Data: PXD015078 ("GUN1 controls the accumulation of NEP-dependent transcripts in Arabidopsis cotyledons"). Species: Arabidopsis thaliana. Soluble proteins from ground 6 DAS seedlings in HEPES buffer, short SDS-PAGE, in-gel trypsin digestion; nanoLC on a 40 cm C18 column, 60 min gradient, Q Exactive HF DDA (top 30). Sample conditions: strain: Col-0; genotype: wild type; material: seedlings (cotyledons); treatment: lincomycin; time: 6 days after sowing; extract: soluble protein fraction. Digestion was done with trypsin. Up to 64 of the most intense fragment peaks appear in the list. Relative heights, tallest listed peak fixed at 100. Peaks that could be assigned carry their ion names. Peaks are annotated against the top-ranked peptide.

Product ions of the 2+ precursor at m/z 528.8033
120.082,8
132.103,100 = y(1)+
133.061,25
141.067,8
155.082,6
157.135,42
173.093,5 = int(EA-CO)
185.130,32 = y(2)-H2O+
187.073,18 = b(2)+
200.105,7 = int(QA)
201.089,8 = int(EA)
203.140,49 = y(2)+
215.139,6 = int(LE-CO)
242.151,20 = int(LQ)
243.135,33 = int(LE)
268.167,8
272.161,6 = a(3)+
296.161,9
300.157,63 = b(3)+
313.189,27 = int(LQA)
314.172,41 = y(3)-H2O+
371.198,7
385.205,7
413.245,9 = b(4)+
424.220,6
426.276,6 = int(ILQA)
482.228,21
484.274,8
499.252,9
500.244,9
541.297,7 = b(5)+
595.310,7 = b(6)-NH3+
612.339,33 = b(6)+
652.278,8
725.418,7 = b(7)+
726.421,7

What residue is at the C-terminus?
Leucine or isoleucine, written L/I.

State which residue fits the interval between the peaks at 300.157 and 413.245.
Taking the difference yields 113.088, in agreement with leucine or isoleucine (L/I), residue mass 113.084.

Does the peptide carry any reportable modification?
No, none.

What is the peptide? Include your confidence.
#1 ADILQALEAI - 99%

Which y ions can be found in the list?
y1 and y2.